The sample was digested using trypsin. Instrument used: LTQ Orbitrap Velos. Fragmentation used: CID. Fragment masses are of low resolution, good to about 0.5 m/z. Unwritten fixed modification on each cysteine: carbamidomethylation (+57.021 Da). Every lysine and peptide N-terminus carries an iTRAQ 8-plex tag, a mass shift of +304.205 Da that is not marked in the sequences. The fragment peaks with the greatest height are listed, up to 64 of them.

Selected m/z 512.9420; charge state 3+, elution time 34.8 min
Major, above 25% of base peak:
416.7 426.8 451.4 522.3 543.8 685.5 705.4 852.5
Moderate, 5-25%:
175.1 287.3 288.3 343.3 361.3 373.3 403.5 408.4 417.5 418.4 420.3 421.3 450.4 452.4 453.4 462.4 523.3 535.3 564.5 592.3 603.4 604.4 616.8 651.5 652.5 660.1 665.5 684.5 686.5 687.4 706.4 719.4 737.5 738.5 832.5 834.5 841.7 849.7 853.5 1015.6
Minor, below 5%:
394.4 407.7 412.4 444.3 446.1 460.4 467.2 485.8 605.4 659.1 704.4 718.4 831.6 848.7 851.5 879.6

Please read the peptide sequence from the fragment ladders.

With m/z 512.9420 and charge 3+, the precursor has a neutral mass of 1535.804 Da.

The y ladder begins at 19.018 (water plus a proton) and is read from the C-terminus:
y1 451.4: +432.4 = K(+304.21)
y2 522.3: +70.9 = A
y3 685.5: +163.2 = Y
y4 832.5: +147.0 = a gap consistent with F, or M(+15.99)
End of the y ladder to MH+: 704.3 = a gap, not read here

Take a proton (1.007) as the start and read the b series from the N-terminus:
b1 420.3: +419.3 = D with the terminal +304.21
b3 592.3: +172.0 = a mass that would fit A + T, or D + G
b4 705.4: +113.1 = L/I
b5 852.5: +147.1 = a gap consistent with F, or M(+15.99)
b6 1015.6: +163.1 = Y
The last b ion falls 503.2 short of MH+ minus water, which corresponds to a mass that would fit A + K(+304.21)

These singly charged ions give only part of the sequence: D<gap 172.0>L<gap 147.1>YAK. Any L could be I.

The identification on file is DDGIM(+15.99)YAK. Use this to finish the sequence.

DG accounts for the 172.0 gap (calc. 172.048).
M(+15.99) accounts for the 147.1 gap (calc. 147.035).
Its calculated mass is 1535.812 Da, and the precursor gives 1535.804.

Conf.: 99%
Marked peaks: 343.3 (y3 2+), 416.7 (y4 2+), 420.3 (b1), 426.8 (b5 2+), 451.4 (y1), 452.4 (y1 isotope), 522.3 (y2), 523.3 (y2 isotope), 543.8 (b7 2+), 592.3 (b3), 685.5 (y3), 686.5 (y3 isotope), 705.4 (b4), 706.4 (b4 isotope), 832.5 (y4), 852.5 (b5), 853.5 (b5 isotope), 1015.6 (b6)